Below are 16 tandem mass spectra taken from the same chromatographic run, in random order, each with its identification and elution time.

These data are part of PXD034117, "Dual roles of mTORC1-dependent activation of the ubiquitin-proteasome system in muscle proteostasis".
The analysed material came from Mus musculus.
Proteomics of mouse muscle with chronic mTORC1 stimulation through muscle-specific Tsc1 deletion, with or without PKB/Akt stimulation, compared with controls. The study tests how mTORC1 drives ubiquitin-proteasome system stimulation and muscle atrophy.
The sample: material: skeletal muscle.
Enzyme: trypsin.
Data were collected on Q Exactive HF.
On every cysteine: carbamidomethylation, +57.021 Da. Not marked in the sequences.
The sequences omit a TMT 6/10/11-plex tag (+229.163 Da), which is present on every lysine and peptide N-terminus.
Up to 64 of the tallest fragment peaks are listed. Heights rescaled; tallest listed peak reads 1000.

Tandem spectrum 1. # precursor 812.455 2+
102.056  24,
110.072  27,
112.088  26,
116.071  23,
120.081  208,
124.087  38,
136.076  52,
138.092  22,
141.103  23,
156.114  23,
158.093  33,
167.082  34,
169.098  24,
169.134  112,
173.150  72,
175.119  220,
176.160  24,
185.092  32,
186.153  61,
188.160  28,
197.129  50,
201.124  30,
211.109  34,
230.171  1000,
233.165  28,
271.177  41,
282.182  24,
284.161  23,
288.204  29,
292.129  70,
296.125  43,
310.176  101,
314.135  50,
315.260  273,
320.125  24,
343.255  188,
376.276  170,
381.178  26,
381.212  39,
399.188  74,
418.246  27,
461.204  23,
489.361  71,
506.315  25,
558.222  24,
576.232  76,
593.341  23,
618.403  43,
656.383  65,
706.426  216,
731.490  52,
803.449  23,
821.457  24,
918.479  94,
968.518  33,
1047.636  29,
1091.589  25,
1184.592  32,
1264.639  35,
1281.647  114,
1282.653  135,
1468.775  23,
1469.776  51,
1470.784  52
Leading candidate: LPSEFDLSAFLR - 99%
Interpreted peaks: 175.119 [y(1)], 288.204 [y(2)], 506.315 [y(4)], 593.341 [y(5)], 706.426 [y(6)], 821.457 [y(7)], 968.518 [y(8)], 1184.592 [y(10)], 1281.647 [y(11)], 343.255 [b(1)], 656.383 [b(4)], 803.449 [b(5)], 918.479 [b(6)], 158.093 [y(1)-NH3], 271.177 [y(2)-NH3], 418.246 [y(3)-NH3], 315.260 [a(1)], 296.125 [internal-PSE-H2O], 314.135 [internal-PSE], 461.204 [internal-PSEF], 576.232 [internal-PSEFD], 102.056 [immonium E], 112.088 [immonium R-NH3], 120.081 [immonium F], 230.171 [tag ion], 1282.653 [y(11) M+1]
RT: 92.3 min

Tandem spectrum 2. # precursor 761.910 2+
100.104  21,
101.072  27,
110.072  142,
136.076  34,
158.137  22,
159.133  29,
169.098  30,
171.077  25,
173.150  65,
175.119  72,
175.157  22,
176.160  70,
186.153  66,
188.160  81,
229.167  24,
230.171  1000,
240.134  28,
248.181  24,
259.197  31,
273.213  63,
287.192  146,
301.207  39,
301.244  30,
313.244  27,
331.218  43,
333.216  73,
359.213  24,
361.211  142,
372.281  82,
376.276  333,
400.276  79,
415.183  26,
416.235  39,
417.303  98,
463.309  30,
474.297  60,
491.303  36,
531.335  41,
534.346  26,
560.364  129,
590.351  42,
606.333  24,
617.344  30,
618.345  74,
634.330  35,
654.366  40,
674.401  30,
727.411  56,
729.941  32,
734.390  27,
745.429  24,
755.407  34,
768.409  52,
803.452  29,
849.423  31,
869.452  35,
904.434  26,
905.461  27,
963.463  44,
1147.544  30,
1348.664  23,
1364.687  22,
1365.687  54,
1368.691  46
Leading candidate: MLCQSNPSK - 99%
Interpreted peaks: 376.276 [y(1)], 463.309 [y(2)], 560.364 [y(3)], 674.401 [y(4)], 361.211 [b(1)], 474.297 [b(2)], 634.330 [b(3)], 849.423 [b(5)], 963.463 [b(6)], 1147.544 [b(8)], 333.216 [a(1)], 606.333 [a(3)], 101.072 [immonium Q], 230.171 [tag ion]
RT: 32.3 min

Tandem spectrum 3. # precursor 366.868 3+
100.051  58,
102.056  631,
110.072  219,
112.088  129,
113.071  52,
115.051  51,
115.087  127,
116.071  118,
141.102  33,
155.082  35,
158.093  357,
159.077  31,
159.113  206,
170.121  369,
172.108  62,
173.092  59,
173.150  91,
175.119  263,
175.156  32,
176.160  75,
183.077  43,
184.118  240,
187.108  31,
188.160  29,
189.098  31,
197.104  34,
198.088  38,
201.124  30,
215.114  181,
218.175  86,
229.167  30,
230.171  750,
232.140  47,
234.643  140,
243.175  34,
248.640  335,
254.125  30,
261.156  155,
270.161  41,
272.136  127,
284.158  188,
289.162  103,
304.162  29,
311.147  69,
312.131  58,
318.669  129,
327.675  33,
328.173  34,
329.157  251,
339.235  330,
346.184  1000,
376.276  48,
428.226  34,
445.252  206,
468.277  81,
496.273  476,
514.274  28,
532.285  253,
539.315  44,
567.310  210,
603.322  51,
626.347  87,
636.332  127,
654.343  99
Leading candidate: HEASVGGGR - 99%
Interpreted peaks: 175.119 [y(1)], 232.140 [y(2)], 289.162 [y(3)], 346.184 [y(4)], 445.252 [y(5)], 532.285 [y(6)], 603.322 [y(7)], 184.118 [b(1)^2], 496.273 [b(2)], 248.640 [b(2)^2], 567.310 [b(3)], 284.158 [b(3)^2], 654.343 [b(4)], 327.675 [b(4)^2], 158.093 [y(1)-NH3], 215.114 [y(2)-NH3], 272.136 [y(3)-NH3], 328.173 [y(4)-H2O], 329.157 [y(4)-NH3], 428.226 [y(5)-NH3], 514.274 [y(6)-H2O], 636.332 [b(4)-H2O], 318.669 [b(4)-H2O^2], 339.235 [a(1)], 468.277 [a(2)], 539.315 [a(3)], 626.347 [a(4)], 115.051 [internal-GG], 159.077 [internal-AS], 159.113 [internal-SV-CO], 187.108 [internal-SV], 102.056 [immonium E], 110.072 [immonium H], 112.088 [immonium R-NH3], 230.171 [tag ion]
RT: 13.3 min

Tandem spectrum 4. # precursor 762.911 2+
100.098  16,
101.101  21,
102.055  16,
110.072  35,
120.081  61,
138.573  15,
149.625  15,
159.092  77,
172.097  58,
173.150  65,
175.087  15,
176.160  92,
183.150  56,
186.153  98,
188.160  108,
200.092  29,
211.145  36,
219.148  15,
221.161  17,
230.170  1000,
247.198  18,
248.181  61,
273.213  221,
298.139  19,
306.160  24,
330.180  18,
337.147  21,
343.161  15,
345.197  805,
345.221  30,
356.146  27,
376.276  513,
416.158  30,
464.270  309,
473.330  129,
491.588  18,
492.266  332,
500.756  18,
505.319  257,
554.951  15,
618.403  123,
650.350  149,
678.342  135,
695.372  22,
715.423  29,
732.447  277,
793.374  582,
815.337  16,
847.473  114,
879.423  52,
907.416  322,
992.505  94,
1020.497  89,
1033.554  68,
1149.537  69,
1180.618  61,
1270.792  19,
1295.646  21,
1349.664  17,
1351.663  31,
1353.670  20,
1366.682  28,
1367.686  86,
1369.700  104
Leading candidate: DFWDNLEK - 99%
Interpreted peaks: 376.276 [y(1)], 505.319 [y(2)], 618.403 [y(3)], 732.447 [y(4)], 847.473 [y(5)], 1033.554 [y(6)], 1180.618 [y(7)], 345.197 [b(1)], 492.266 [b(2)], 678.342 [b(3)], 793.374 [b(4)], 907.416 [b(5)], 1020.497 [b(6)], 1149.537 [b(7)], 715.423 [y(4)-NH3], 464.270 [a(2)], 650.350 [a(3)], 879.423 [a(5)], 992.505 [a(6)], 343.161 [internal-DNL], 416.158 [internal-WDN], 102.055 [immonium E], 120.081 [immonium F], 159.092 [immonium W], 230.170 [tag ion]
RT: 66.2 min

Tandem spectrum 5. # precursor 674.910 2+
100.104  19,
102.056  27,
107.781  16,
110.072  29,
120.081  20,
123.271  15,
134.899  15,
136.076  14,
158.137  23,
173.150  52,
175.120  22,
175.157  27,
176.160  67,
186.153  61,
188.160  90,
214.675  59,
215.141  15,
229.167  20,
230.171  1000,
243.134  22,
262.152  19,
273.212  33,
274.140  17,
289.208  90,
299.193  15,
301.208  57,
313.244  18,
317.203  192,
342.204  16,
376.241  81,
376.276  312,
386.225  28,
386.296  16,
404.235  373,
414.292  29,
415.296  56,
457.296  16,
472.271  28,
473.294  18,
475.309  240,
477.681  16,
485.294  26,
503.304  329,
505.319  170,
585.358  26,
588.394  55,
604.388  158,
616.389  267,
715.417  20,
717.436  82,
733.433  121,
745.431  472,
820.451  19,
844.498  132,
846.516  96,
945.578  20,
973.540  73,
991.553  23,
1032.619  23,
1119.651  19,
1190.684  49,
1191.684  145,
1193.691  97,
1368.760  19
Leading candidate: SSVLEVEK - 99%
Interpreted peaks: 376.276 [y(1)], 505.319 [y(2)], 604.388 [y(3)], 733.433 [y(4)], 846.516 [y(5)], 945.578 [y(6)], 473.294 [y(6)^2], 1032.619 [y(7)], 317.203 [b(1)], 404.235 [b(2)], 503.304 [b(3)], 616.389 [b(4)], 745.431 [b(5)], 844.498 [b(6)], 973.540 [b(7)], 715.417 [y(4)-H2O], 386.225 [b(2)-H2O], 485.294 [b(3)-H2O], 289.208 [a(1)], 376.241 [a(2)], 475.309 [a(3)], 588.394 [a(4)], 717.436 [a(5)], 215.141 [internal-LE-CO], 243.134 [internal-LE], 342.204 [internal-VLE], 102.056 [immonium E], 230.171 [tag ion]
RT: 45.3 min

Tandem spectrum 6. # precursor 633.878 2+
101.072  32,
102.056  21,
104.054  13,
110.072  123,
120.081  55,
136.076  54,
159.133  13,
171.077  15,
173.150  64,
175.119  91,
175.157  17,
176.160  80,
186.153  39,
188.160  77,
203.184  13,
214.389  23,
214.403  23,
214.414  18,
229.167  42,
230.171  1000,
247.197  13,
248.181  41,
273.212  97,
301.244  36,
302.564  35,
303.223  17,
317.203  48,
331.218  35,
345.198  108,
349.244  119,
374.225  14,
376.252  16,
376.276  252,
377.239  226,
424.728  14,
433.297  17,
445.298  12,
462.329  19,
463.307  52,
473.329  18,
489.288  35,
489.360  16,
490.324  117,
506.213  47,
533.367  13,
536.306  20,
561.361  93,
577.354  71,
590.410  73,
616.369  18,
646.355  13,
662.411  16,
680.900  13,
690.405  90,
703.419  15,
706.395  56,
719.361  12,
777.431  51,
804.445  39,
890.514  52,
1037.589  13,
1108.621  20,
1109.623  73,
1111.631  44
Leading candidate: FLAENSK - 99%
Interpreted peaks: 376.276 [y(1)], 463.307 [y(2)], 577.354 [y(3)], 706.395 [y(4)], 777.431 [y(5)], 890.514 [y(6)], 377.239 [b(1)], 490.324 [b(2)], 561.361 [b(3)], 690.405 [b(4)], 804.445 [b(5)], 445.298 [y(2)-H2O], 349.244 [a(1)], 462.329 [a(2)], 533.367 [a(3)], 662.411 [a(4)], 102.056 [immonium E], 120.081 [immonium F], 230.171 [tag ion]
RT: 41.6 min

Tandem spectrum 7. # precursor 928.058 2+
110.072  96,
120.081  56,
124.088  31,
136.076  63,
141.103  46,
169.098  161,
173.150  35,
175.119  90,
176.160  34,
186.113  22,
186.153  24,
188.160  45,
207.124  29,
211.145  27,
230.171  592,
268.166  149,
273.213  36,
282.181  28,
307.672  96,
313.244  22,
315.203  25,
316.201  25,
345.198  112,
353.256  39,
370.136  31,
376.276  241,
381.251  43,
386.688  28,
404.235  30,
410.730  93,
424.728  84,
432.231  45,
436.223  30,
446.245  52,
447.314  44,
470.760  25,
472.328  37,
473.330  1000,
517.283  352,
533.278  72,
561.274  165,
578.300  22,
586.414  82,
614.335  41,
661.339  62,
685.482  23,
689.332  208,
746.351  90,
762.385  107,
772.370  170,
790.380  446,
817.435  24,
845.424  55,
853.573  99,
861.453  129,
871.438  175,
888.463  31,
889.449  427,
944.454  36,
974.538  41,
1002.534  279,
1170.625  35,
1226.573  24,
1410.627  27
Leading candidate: DSEQTVIPAVIPK - 99%
Interpreted peaks: 376.276 [y(1)], 473.330 [y(2)], 586.414 [y(3)], 685.482 [y(4)], 853.573 [y(6)], 345.198 [b(1)], 432.231 [b(2)], 561.274 [b(3)], 689.332 [b(4)], 790.380 [b(5)], 889.449 [b(6)], 1002.534 [b(7)], 1170.625 [b(9)], 772.370 [b(5)-H2O], 871.438 [b(6)-H2O], 404.235 [a(2)], 533.278 [a(3)], 661.339 [a(4)], 762.385 [a(5)], 861.453 [a(6)], 974.538 [a(7)], 141.103 [internal-PA-CO], 169.098 [internal-PA], 211.145 [internal-IP], 268.166 [internal-PAV], 282.181 [internal-IPA], 381.251 [internal-VIPA], 230.171 [tag ion]
RT: 66.0 min

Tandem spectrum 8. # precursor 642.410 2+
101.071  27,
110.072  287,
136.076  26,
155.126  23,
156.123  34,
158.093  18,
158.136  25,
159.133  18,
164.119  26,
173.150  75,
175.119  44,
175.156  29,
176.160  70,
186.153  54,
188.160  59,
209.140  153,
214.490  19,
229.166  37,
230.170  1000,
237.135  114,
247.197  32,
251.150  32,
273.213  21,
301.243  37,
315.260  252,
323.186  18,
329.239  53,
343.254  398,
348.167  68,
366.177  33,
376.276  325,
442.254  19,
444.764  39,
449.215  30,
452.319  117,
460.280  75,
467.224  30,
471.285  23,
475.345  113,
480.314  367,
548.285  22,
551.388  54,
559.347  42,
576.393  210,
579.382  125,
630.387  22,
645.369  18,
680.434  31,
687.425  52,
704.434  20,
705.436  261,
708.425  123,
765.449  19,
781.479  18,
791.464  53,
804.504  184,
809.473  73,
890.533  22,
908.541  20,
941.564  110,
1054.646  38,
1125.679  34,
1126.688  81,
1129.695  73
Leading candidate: LHVETVK - 99%
Interpreted peaks: 376.276 [y(1)], 475.345 [y(2)], 576.393 [y(3)], 705.436 [y(4)], 804.504 [y(5)], 941.564 [y(6)], 471.285 [y(6)^2], 343.254 [b(1)], 480.314 [b(2)], 579.382 [b(3)], 708.425 [b(4)], 809.473 [b(5)], 908.541 [b(6)], 687.425 [y(4)-H2O], 791.464 [b(5)-H2O], 890.533 [b(6)-H2O], 315.260 [a(1)], 452.319 [a(2)], 551.388 [a(3)], 680.434 [a(4)], 781.479 [a(5)], 209.140 [internal-HV-CO], 237.135 [internal-HV], 348.167 [internal-HVE-H2O], 366.177 [internal-HVE], 467.224 [internal-HVET], 110.072 [immonium H], 230.170 [tag ion]
RT: 33.8 min

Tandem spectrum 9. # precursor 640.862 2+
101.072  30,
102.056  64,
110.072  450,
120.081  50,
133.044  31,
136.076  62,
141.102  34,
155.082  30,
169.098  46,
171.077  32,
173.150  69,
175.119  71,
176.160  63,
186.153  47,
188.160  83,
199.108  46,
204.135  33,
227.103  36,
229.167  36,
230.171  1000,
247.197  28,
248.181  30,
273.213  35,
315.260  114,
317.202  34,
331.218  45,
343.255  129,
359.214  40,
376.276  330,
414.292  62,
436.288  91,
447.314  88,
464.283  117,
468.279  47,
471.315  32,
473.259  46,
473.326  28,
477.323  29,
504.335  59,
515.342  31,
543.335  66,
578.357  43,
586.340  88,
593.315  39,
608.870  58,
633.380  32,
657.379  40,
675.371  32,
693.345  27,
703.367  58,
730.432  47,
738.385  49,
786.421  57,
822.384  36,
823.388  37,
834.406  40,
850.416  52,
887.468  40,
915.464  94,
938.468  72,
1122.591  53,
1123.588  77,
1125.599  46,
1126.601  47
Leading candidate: IAECMAK - 99%
Interpreted peaks: 376.276 [y(1)], 447.314 [y(2)], 578.357 [y(3)], 738.385 [y(4)], 938.468 [y(6)], 343.255 [b(1)], 414.292 [b(2)], 543.335 [b(3)], 703.367 [b(4)], 834.406 [b(5)], 315.260 [a(1)], 515.342 [a(3)], 675.371 [a(4)], 102.056 [immonium E], 133.044 [immonium C(cam)], 230.171 [tag ion]
RT: 41.7 min

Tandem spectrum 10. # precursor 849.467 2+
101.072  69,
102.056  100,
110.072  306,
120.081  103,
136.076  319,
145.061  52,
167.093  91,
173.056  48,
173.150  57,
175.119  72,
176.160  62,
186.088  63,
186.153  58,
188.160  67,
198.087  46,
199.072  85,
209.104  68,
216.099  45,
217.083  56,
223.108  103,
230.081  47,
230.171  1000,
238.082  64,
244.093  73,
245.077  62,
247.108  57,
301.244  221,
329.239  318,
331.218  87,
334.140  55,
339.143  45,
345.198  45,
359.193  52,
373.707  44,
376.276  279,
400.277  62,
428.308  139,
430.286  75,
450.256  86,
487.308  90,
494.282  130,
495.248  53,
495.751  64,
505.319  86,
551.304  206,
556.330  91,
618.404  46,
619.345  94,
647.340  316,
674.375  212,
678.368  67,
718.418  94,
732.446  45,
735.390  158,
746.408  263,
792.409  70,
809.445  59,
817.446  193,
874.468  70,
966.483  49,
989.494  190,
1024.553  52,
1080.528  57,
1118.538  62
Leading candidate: VVMDYENLEK - 99%
Interpreted peaks: 376.276 [y(1)], 505.319 [y(2)], 618.404 [y(3)], 732.446 [y(4)], 1024.553 [y(6)], 329.239 [b(1)], 428.308 [b(2)], 674.375 [b(4)], 966.483 [b(6)], 1080.528 [b(7)], 487.308 [y(2)-H2O], 301.244 [a(1)], 102.056 [immonium E], 136.076 [immonium Y], 230.171 [tag ion]
RT: 62.3 min

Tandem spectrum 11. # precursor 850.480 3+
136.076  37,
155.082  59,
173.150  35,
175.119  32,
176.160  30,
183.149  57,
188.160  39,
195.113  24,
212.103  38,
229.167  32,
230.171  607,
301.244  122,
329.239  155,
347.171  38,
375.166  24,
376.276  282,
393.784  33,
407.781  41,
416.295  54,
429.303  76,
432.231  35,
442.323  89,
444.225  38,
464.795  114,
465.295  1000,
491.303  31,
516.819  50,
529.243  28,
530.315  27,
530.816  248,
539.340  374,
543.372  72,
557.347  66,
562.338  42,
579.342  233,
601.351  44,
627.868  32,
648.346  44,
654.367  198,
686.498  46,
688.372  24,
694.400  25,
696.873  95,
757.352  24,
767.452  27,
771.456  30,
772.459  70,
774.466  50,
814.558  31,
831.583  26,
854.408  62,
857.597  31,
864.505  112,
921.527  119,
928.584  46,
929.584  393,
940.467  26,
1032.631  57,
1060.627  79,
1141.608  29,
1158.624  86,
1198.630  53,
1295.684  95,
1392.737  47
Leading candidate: VKQDMPPPGGYGPIDYK - 99%
Interpreted peaks: 376.276 [y(1)], 539.340 [y(2)], 654.367 [y(3)], 767.452 [y(4)], 864.505 [y(5)], 921.527 [y(6)], 1141.608 [y(8)], 1198.630 [y(9)], 1295.684 [y(10)], 648.346 [y(10)^2], 1392.737 [y(11)], 696.873 [y(11)^2], 329.239 [b(1)], 686.498 [b(2)], 814.558 [b(3)], 407.781 [b(3)^2], 929.584 [b(4)], 465.295 [b(4)^2], 1060.627 [b(5)], 530.816 [b(5)^2], 579.342 [b(6)^2], 627.868 [b(7)^2], 301.244 [a(1)], 1032.631 [a(5)], 155.082 [internal-PG], 195.113 [internal-PP], 212.103 [internal-PGG], 375.166 [internal-PGGY], 529.243 [internal-PPGGYG], 601.351 [internal-KQD], 136.076 [immonium Y], 230.171 [tag ion]
RT: 53.8 min

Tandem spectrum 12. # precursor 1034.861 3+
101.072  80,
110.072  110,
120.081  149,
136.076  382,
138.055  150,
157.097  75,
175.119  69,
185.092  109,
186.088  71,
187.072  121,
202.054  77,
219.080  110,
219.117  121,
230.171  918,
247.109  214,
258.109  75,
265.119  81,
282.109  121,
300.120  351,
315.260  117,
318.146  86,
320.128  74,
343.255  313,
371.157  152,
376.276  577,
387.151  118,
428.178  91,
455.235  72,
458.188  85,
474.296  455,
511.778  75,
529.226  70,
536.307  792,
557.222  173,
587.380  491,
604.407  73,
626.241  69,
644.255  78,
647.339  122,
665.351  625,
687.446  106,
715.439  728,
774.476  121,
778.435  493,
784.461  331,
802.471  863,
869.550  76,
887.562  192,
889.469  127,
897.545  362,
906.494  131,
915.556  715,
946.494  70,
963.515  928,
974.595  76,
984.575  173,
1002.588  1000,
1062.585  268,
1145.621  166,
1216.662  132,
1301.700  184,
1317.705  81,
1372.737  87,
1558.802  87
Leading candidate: LMLQSISPSDAGEYTAM[+15.9949]VGQLECK - 99%
Interpreted peaks: 376.276 [y(1)], 536.307 [y(2)], 665.351 [y(3)], 778.435 [y(4)], 906.494 [y(5)], 963.515 [y(6)], 1062.585 [y(7)], 343.255 [b(1)], 474.296 [b(2)], 587.380 [b(3)], 715.439 [b(4)], 802.471 [b(5)], 915.556 [b(6)], 1002.588 [b(7)], 1301.700 [b(10)], 1372.737 [b(11)], 1558.802 [b(13)], 647.339 [y(3)-H2O], 889.469 [y(5)-NH3], 946.494 [y(6)-NH3], 1145.621 [y(8)-CH4SO], 1216.662 [y(9)-CH4SO], 1317.705 [y(10)-CH4SO], 784.461 [b(5)-H2O], 897.545 [b(6)-H2O], 984.575 [b(7)-H2O], 315.260 [a(1)], 687.446 [a(4)], 774.476 [a(5)], 887.562 [a(6)], 974.595 [a(7)], 157.097 [internal-VG], 185.092 [internal-SP], 186.088 [internal-GQ], 187.072 [internal-DA], 219.080 [internal-AM[+15.9949]], 247.109 [internal-YT-H2O], 258.109 [internal-AGE], 265.119 [internal-YT], 282.109 [internal-PSD-H2O], 300.120 [internal-PSD], 320.128 [internal-TAM[+15.9949]], 371.157 [internal-PSDA], 387.151 [internal-SPSD], 428.178 [internal-PSDAG], 557.222 [internal-PSDAGE], 101.072 [immonium Q], 136.076 [immonium Y], 230.171 [tag ion]
RT: 80.2 min

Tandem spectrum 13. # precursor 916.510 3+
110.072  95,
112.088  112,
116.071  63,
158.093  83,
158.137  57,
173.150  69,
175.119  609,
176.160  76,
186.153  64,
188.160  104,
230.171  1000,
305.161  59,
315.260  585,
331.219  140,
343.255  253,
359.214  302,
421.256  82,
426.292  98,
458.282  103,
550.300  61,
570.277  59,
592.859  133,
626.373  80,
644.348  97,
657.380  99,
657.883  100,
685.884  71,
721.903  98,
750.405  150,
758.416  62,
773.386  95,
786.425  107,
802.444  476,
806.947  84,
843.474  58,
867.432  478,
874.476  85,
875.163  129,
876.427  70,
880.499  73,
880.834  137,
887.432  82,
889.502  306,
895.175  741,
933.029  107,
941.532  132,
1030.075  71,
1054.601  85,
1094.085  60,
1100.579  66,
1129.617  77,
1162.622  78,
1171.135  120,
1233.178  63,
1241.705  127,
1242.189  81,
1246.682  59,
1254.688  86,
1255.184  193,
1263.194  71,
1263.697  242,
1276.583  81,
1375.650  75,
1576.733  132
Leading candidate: IM[+15.9949]AEKEEEELLRPVTTTQR - 99%
Interpreted peaks: 175.119 [y(1)], 802.444 [y(7)], 592.859 [y(10)^2], 657.380 [y(11)^2], 721.903 [y(12)^2], 786.425 [y(13)^2], 1129.617 [y(17)^2], 343.255 [b(1)], 158.093 [y(1)-NH3], 1054.601 [y(9)-NH3], 426.292 [b(2)-CH4SO], 626.373 [b(4)-CH4SO], 315.260 [a(1)], 895.175 [parent-CH4SO^3], 112.088 [immonium R-NH3], 230.171 [tag ion], 657.883 [y(11)^2 M+1]
RT: 52.7 min

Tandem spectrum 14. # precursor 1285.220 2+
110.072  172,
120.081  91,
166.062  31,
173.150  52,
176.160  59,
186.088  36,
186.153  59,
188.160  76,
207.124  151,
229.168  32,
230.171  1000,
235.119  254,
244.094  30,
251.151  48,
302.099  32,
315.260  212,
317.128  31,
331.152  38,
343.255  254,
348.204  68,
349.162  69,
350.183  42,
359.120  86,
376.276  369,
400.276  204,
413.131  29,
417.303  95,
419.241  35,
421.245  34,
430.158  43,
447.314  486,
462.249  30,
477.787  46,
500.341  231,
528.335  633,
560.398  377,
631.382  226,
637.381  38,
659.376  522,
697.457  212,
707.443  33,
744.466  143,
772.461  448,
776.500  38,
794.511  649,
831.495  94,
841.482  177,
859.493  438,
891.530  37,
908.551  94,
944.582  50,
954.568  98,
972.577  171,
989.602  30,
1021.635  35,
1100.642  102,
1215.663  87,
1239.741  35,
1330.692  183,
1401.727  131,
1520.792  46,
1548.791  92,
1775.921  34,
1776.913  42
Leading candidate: LGQMLSIQDDAFINPHLAK - 99%
Interpreted peaks: 376.276 [y(1)], 447.314 [y(2)], 560.398 [y(3)], 697.457 [y(4)], 794.511 [y(5)], 908.551 [y(6)], 1021.635 [y(7)], 1239.741 [y(9)], 343.255 [b(1)], 400.276 [b(2)], 528.335 [b(3)], 659.376 [b(4)], 772.461 [b(5)], 859.493 [b(6)], 972.577 [b(7)], 1100.642 [b(8)], 1215.663 [b(9)], 1330.692 [b(10)], 1401.727 [b(11)], 1548.791 [b(12)], 1775.921 [b(14)], 891.530 [y(6)-NH3], 841.482 [b(6)-H2O], 954.568 [b(7)-H2O], 315.260 [a(1)], 500.341 [a(3)], 631.382 [a(4)], 744.466 [a(5)], 831.495 [a(6)], 944.582 [a(7)], 1520.792 [a(12)], 186.088 [internal-GQ], 207.124 [internal-PH-CO], 235.119 [internal-PH], 244.094 [internal-QD], 251.151 [internal-HL], 302.099 [internal-DDA], 317.128 [internal-GQM], 348.204 [internal-PHL], 349.162 [internal-NPH], 359.120 [internal-QDD], 419.241 [internal-PHLA], 430.158 [internal-QDDA], 462.249 [internal-INPH], 110.072 [immonium H], 120.081 [immonium F], 230.171 [tag ion], 1776.913 [b(14) M+1]
RT: 80.2 min

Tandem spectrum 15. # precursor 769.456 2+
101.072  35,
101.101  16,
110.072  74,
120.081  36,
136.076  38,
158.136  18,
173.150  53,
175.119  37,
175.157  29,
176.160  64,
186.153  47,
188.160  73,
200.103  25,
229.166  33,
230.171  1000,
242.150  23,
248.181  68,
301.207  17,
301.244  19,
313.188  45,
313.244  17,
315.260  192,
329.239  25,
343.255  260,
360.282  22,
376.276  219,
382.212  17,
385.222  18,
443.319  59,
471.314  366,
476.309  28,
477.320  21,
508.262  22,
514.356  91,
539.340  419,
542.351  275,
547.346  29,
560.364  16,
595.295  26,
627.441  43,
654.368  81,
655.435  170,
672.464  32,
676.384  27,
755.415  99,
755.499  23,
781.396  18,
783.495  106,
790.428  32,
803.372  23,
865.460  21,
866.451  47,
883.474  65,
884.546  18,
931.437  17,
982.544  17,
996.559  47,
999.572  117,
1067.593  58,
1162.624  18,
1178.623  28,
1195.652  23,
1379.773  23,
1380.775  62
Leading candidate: LQALQTDYK - 99%
Interpreted peaks: 376.276 [y(1)], 539.340 [y(2)], 654.368 [y(3)], 755.415 [y(4)], 883.474 [y(5)], 996.559 [y(6)], 1067.593 [y(7)], 1195.652 [y(8)], 343.255 [b(1)], 471.314 [b(2)], 542.351 [b(3)], 655.435 [b(4)], 783.495 [b(5)], 884.546 [b(6)], 999.572 [b(7)], 1162.624 [b(8)], 865.460 [y(5)-H2O], 866.451 [y(5)-NH3], 1178.623 [y(8)-NH3], 982.544 [b(7)-NH3], 315.260 [a(1)], 443.319 [a(2)], 514.356 [a(3)], 627.441 [a(4)], 755.499 [a(5)], 200.103 [internal-QA], 242.150 [internal-LQ], 313.188 [internal-QAL], 101.072 [immonium Q], 136.076 [immonium Y], 230.171 [tag ion]
RT: 49.3 min

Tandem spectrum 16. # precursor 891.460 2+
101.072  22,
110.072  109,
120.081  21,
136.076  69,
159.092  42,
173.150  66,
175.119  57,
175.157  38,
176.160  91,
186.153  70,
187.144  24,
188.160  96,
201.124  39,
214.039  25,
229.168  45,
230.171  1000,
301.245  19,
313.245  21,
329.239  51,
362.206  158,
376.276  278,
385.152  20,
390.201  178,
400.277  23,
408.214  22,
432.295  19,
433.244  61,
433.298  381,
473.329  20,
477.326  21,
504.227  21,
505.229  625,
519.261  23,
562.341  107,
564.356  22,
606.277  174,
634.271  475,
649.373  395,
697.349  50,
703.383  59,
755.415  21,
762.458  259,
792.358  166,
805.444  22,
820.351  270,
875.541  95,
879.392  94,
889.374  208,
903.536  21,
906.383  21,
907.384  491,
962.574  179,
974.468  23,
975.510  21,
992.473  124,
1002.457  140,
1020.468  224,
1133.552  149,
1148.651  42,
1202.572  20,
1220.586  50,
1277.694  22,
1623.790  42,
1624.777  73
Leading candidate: CDEWSIISEGK - 90%
Interpreted peaks: 376.276 [y(1)], 433.298 [y(2)], 562.341 [y(3)], 649.373 [y(4)], 762.458 [y(5)], 875.541 [y(6)], 962.574 [y(7)], 1148.651 [y(8)], 1277.694 [y(9)], 390.201 [b(1)], 505.229 [b(2)], 634.271 [b(3)], 820.351 [b(4)], 907.384 [b(5)], 1020.468 [b(6)], 1133.552 [b(7)], 1220.586 [b(8)], 889.374 [b(5)-H2O], 1002.457 [b(6)-H2O], 1202.572 [b(8)-H2O], 362.206 [a(1)], 606.277 [a(3)], 792.358 [a(4)], 879.392 [a(5)], 992.473 [a(6)], 201.124 [internal-SI], 159.092 [immonium W], 230.171 [tag ion]
RT: 64.0 min